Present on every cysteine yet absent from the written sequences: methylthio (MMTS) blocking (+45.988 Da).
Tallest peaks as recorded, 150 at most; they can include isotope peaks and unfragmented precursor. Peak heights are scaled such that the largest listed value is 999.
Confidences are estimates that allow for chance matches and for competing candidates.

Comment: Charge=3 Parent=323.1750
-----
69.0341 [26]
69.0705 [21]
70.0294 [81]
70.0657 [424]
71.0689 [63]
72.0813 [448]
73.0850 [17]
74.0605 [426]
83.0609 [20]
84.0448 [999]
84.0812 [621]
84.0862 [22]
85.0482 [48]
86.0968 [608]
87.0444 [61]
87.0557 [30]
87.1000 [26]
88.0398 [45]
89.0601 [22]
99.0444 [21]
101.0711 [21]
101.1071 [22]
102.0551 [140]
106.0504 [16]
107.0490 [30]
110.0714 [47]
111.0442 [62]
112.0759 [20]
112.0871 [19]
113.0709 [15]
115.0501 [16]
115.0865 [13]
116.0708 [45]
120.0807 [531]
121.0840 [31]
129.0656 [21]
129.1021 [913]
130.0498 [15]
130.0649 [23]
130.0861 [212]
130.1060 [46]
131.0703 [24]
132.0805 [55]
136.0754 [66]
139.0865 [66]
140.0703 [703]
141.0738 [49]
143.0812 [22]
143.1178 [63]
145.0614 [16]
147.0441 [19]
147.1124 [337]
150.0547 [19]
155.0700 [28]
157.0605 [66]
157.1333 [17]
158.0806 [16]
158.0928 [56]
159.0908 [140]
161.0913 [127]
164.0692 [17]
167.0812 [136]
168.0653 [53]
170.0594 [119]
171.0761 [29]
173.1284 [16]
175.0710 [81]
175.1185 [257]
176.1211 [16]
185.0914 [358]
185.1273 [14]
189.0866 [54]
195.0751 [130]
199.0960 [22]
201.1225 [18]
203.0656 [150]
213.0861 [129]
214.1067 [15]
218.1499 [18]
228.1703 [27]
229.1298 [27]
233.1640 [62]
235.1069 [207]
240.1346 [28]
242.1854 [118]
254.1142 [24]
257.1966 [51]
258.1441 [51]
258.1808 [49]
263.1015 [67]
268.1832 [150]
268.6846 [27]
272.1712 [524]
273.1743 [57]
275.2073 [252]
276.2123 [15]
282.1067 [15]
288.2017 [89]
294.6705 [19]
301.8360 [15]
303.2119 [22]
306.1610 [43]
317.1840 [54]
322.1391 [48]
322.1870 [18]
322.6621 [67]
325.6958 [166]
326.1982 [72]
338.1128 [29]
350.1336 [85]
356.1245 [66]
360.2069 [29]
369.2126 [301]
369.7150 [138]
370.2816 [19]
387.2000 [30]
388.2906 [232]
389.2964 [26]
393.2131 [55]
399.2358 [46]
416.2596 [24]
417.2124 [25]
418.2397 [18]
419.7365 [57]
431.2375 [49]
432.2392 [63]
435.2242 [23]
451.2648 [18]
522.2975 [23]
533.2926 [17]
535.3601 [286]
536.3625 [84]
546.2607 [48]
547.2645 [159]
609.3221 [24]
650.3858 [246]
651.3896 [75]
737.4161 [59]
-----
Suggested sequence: ETSN[+0.9840]FIKK - 0.99
PTMs: deamidation on N4 | Elemental formula: C43H70N10O15 | Bond coverage: 7 of 7 | Observed mass: 966.503 Da
Fragment ions: 74.0605 = y1^2 | 84.0448 = imm E-H2O | 84.0812 = imm K-NH3 | 85.0482 = imm E-H2O iso1 | 86.0968 = imm L/I | 87.1000 = imm L/I iso1 | 101.1071 = imm K | 102.0551 = a1 | 120.0807 = imm F | 121.0840 = imm F iso1 | 129.1021 = y1-H2O | 130.0861 = y1-NH3 | 147.1124 = y1 | 213.0861 = b2-H2O | 257.1966 = y2-H2O | 258.1808 = y2-NH3 | 268.1832 = y4^2 | 268.6846 = y4^2 iso1 | 275.2073 = y2 | 276.2123 = y2 iso1 | 317.1840 = y5-NH3^2 | 325.6958 = y5^2 | 326.1982 = y5^2 iso1 | 350.1336 = int(SN[+0.9840]F) | 360.2069 = y6-H2O^2 | 369.2126 = y6^2 | 369.7150 = y6^2 iso1 | 370.2816 = y3-H2O | 388.2906 = y3 | 389.2964 = y3 iso1 | 419.7365 = y7^2 | 535.3601 = y4 | 536.3625 = y4 iso1 | 650.3858 = y5 | 651.3896 = y5 iso1 | 737.4161 = y6

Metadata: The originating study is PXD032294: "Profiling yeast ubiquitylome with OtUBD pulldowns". This sample is of Saccharomyces cerevisiae origin. Sample details: material: whole cell lysate, affinity pulldown eluate; medium: YPD; time: mid-exponential phase. Cleavage enzyme: trypsin. Instrument: Q Exactive.